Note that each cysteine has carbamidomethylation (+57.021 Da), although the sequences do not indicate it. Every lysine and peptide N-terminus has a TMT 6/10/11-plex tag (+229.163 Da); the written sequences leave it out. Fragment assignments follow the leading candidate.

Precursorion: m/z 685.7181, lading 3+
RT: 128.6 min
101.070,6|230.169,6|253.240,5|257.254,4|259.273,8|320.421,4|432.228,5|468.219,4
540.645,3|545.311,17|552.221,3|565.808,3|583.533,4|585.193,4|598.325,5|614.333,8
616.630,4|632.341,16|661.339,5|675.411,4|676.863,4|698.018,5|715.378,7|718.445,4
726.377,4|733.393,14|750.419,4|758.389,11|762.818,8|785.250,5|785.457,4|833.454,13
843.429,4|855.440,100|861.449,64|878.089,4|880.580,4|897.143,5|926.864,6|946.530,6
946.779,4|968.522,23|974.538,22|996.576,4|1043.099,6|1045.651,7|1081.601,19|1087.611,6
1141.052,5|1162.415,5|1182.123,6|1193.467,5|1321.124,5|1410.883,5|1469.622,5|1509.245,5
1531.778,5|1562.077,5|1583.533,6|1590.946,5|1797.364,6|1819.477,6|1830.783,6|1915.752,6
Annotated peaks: y7+ = 855.440 | b6+ = 861.449 | y8+ = 968.522 | b7+ = 974.538 | y9+ = 1081.601 | b3+ = 545.311 | b4+ = 632.341 | b5+ = 733.393 | a6+ = 833.454 | y6+ = 758.389 | b4-H2O+ = 614.333 | b5-H2O+ = 715.378 | b8+ = 1087.611 | cleaved tag = 230.169 | Imm-Q = 101.070 | b2+ = 432.228 | internal PQNQ = 468.219 | b6-H2O+ = 843.429
Sequences that fit:
1. DSLSTQIIIPQNQVNR, probability 99%
Modified residues: only the fixed ones
Chemical formula: C85[13C]4H152N25[15N]O29
Precursor error: +0.1 ppm
Share of listed intensity explained: 60%
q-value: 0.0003
Measured neutral mass: 2054.132 Da

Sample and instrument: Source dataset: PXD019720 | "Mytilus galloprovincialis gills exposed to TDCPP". In terms of species, the sample is from Mytilus galloprovincialis. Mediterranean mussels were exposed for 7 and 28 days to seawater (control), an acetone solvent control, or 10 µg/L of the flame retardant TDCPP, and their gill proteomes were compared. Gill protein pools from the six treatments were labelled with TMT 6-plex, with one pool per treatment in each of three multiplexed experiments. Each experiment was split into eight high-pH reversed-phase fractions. The sample: run type: fraction series; material: gills; mixed conditions: control, solvent control (acetone) and TDCPP 10 µg/L at 7 and 28 days; extract: high pH reversed-phase peptide fraction; fraction: fraction 5. Enzymatic digestion was performed using trypsin. Instrument used: LTQ Orbitrap Elite.